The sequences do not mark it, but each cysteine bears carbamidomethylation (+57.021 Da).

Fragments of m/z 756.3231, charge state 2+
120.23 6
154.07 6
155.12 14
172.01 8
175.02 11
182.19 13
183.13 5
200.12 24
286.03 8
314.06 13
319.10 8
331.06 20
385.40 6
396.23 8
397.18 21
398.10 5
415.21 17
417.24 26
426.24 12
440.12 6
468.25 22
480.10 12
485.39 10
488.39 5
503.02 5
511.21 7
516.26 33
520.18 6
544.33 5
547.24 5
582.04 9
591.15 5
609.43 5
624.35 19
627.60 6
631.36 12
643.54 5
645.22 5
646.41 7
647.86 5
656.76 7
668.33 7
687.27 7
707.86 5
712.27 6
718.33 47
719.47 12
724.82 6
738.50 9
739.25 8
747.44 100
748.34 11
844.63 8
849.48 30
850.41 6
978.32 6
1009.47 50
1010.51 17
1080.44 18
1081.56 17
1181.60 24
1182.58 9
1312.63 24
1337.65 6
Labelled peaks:
y1 +R 175.02
y4 +GNA 417.24
y5 +V 516.26
y6 +D 631.36
y7 +S 718.33
y8 +M 849.48
y9 +C 1009.47
y10 +A 1080.44
y11 +T 1181.60
y12 +M 1312.63
y12^2+ 656.76
b2 +QA 200.12
b3 +M 331.06
b13 1337.65
y12-H2O^2+ 647.86
b2-H2O 182.19
b3-NH3 314.06
b4-NH3 415.21
b6-H2O 645.22
b9-H2O 978.32
a2 172.01
prec-H2O^2+ 747.44
y7 isotope 719.47
y8 isotope 850.41
y9 isotope 1010.51
y11 isotope 1182.58
Best hit: QAMTACMSDVGNAR (prob. 99%)
Modified residues: only the fixed ones
Formula: C57H98N20O22S3
Intensity explained: 63%
Bond coverage: 10 of 13
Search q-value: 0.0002
Precursor neutral mass: 1510.632 Da
Order not fixed by the main ion series: Q1-A2, G11-A13

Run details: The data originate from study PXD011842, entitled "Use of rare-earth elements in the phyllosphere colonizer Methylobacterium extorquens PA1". Sample organism: Methylorubrum extorquens PA1. Experimental condition: strain: PA1; material: bacterial cells. Proteins were subjected to digestion with trypsin. Data were collected with HCD fragmentation on Orbitrap Fusion. MS2 resolution: low (0.5 m/z tolerance).